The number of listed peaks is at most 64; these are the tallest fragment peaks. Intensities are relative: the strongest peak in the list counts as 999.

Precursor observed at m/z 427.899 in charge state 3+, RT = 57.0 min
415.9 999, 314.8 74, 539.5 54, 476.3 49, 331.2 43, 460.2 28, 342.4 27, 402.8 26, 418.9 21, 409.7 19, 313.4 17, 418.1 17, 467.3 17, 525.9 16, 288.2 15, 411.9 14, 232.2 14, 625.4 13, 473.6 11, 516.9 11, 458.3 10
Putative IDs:
* KISFTGSTEVGR | fairly high, 90%
Modifications: none
Chemical formula: C55H92N16O19
Monoisotopic mass: 1280.6725 Da
What each peak is: 331.2 y3; 402.8 b8-18^2+; 460.2 y4

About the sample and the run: Proteins were subjected to digestion with trypsin. Mass spectrometer LTQ Orbitrap, fragmentation CID. Fragment m/z values are accurate only to about 0.5.